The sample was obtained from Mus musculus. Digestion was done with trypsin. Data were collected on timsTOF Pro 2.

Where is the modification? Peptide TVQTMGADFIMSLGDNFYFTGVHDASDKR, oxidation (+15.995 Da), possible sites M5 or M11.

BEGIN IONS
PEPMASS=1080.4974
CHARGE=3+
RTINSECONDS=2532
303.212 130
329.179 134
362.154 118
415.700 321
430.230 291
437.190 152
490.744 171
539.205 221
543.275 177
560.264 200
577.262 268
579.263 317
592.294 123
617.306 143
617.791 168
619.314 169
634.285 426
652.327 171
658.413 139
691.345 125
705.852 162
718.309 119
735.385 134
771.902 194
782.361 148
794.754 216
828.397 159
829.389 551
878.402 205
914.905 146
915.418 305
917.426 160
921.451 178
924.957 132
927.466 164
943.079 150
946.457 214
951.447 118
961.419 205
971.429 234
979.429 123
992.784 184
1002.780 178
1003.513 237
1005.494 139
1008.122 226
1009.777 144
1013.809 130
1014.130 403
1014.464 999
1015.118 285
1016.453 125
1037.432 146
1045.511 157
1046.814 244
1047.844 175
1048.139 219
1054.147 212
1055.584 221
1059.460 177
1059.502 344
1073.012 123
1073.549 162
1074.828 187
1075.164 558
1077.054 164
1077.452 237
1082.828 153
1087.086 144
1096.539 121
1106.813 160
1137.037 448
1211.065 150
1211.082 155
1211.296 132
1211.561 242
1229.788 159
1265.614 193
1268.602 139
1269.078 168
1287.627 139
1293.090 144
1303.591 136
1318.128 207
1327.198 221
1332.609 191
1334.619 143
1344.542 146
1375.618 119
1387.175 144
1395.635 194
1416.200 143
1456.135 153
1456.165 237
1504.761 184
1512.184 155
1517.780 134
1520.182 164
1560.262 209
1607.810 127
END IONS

The residue carrying it is M5: TVQTM[+15.9949]GADFIMSLGDNFYFTGVHDASDKR. ion(s): b5 at 577.262, b6 at 634.285 and y20^2+ at 1137.037 | fits: M5 | does not fit: M11.

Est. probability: 98%
Ion assignments:
303.212 y2
691.345 y6
828.397 y7
927.466 y8
543.275 y10^2+
914.905 y16^2+
1137.037 y20^2+
1303.591 y23^2+
1456.165 y26^2+
1520.182 y27^2+
1046.814 y28^3+
329.179 b3
430.230 b4
577.262 b5
634.285 b6
1211.561 b11
1332.609 b24^2+
1074.828 parent-NH3^3+
1075.164 parent-NH3^3+ isotope